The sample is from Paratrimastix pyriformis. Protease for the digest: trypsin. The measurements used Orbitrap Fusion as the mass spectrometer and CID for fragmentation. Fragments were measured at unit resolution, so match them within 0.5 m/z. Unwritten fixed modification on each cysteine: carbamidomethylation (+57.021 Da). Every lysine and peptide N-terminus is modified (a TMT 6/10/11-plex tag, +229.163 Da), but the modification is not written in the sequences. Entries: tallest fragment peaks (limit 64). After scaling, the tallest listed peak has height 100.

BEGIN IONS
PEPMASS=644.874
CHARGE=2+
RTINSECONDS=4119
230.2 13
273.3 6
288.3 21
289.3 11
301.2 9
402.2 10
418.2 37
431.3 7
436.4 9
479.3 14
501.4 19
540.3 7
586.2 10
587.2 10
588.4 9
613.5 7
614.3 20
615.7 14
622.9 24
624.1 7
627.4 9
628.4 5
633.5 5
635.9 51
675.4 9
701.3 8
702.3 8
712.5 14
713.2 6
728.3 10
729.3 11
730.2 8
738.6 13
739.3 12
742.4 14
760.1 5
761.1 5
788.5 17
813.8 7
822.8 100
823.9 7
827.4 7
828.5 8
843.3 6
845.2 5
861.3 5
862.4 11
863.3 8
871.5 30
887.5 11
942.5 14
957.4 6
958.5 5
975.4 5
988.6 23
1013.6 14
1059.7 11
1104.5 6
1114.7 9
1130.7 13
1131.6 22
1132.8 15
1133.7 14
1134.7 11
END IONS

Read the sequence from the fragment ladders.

The 2+ precursor ion, m/z 644.874, has neutral mass 1287.733 Da.

In the y series, reading runs from the C-terminus and begins at water plus a proton (19.018):
y? 418.2: +399.2 = an open gap
y? 675.4: +257.2 = a gap that may be A + W, or C(+57.02) + P, or E + Q, or R + T (this step gives no order)
y? 788.5: +113.1 = L/I
y? 887.5: +99.0 = V
y? 988.6: +101.1 = T
Taking the last y ion from MH+ leaves 300.1 = A with the terminal +229.16

b series, read from the N-terminus, beginning at a proton (1.007):
b1 301.2: +300.2 = A with the terminal +229.16
b2 402.2: +101.0 = T
b3 501.4: +99.2 = V
b4 614.3: +112.9 = L/I
b5 742.4: +128.1 = Q
b6 871.5: +129.1 = E
b7 942.5: +71.0 = A
b8 1013.6: +71.1 = A
b9 1114.7: +101.1 = T
Going from the last b ion to the whole peptide (MH+ minus water): 156.0 = R

The matched sequence, ATVLQEAATR, has a theoretical mass of 1287.735 Da. The ladders do not distinguish L from I.

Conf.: very high
Annotated peaks:
273.3,a1
301.2,b1
402.2,b2
418.2,y4
501.4,b3
614.3,b4
635.9,precursor-H2O++
675.4,y6
742.4,b5
788.5,y7
871.5,b6
887.5,y8
942.5,b7
988.6,y9
1013.6,b8
1114.7,b9